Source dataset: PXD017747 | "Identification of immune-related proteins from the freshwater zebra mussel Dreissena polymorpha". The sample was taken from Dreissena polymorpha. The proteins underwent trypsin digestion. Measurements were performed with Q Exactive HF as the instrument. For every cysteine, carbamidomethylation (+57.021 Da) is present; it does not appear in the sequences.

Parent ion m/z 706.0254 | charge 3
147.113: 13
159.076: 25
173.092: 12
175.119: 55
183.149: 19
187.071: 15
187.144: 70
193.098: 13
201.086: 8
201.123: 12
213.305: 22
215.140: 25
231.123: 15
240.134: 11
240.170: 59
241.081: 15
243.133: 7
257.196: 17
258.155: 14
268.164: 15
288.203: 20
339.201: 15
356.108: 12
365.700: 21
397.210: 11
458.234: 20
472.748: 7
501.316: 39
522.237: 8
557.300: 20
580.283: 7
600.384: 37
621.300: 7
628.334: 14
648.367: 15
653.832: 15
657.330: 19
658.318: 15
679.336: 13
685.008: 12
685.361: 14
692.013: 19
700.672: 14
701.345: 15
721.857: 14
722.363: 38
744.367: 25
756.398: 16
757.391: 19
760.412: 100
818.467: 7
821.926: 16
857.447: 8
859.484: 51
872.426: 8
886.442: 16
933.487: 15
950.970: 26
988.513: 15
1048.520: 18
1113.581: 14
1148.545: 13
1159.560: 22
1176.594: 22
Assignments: y1 at 175.119, y2 at 288.203, y4 at 501.316, y5 at 600.384, y6 at 760.412, y7 at 859.484, y8 at 988.513, y9 at 1148.545, b2 at 257.196, b2-17 at 240.170, int. PLQ at 339.201
Ranked matches:
* KKPLQEEDCEVCVNVLR (secure)
Modifications: only the fixed ones | Monoisotopic mass: 2115.0453 Da | Mass error: +4.3 ppm | Share of listed intensity explained: 33% | Cleavages seen: 9 of 16 | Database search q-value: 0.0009 | Cleavage: one end was not made by the enzyme | Residues whose order the peaks leave open: P3-D8, N14-V15